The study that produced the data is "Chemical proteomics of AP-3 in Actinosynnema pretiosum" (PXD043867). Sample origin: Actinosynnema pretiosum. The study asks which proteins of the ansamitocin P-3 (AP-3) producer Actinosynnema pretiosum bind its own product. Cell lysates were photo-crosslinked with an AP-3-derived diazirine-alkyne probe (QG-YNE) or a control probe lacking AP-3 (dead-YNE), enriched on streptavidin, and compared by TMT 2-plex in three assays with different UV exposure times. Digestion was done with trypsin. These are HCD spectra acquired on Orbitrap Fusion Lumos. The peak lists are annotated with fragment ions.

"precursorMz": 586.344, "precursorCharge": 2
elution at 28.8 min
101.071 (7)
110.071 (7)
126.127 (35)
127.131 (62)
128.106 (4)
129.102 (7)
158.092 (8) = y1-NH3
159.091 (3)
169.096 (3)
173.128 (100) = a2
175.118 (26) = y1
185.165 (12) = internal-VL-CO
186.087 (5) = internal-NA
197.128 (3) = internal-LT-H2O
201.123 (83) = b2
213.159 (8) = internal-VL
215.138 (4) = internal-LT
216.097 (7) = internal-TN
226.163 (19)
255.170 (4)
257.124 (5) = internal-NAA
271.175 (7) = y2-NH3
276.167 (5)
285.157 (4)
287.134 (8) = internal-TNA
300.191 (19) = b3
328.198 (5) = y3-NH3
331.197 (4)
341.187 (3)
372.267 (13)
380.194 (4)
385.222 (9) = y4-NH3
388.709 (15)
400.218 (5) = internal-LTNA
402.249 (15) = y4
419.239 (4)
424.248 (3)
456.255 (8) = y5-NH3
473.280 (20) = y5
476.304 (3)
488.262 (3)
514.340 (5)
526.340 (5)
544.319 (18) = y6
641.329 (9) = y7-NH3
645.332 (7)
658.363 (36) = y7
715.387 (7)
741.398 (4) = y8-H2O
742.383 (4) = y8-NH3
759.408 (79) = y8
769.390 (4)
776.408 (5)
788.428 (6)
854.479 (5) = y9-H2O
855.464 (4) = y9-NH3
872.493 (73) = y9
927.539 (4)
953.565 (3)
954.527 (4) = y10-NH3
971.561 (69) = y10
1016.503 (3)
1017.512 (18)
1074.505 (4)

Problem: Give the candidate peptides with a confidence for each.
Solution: TVVLTNAAGGLR (99%)